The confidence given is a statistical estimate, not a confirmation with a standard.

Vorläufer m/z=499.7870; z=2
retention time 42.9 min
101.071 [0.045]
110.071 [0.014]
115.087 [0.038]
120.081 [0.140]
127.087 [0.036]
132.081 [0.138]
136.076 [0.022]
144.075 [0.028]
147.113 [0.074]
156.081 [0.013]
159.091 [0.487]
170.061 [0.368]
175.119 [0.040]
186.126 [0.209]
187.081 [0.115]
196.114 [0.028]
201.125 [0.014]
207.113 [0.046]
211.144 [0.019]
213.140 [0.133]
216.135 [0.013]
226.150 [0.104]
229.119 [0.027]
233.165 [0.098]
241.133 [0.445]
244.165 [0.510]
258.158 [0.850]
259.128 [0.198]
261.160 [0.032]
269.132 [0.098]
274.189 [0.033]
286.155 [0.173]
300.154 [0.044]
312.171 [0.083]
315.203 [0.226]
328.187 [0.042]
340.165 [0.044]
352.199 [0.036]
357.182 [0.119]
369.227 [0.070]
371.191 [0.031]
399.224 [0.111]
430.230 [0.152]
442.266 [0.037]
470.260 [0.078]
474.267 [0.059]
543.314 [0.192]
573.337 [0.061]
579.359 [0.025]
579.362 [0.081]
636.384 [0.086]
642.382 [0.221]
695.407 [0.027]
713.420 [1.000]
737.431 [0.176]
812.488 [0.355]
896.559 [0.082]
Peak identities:
m/z 147.113: y1
m/z 244.165: y2
m/z 315.203: y3
m/z 430.230: y4
m/z 543.314: y5
m/z 642.382: y6
m/z 713.420: y7
m/z 812.488: y8
m/z 286.155: b2
m/z 695.407: y7-H2O
m/z 258.158: a2
m/z 201.125: internal-ID-CO
m/z 229.119: internal-ID
m/z 300.154: internal-IDA
m/z 328.187: internal-VID
m/z 399.224: internal-AVID
m/z 159.091: immonium W
Likeliest peptide: WVAVIDAPK
Match probability: 0.70
Alternatives: WVAVLDAPK (prob. 0.30)
Leucine and isoleucine cannot be told apart here.

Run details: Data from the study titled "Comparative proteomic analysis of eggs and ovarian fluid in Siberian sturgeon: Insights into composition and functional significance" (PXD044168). The biological material was derived from Acipenser baerii. Protein cleavage by trypsin. The experiment used Orbitrap Exploris 480 as its mass spectrometer.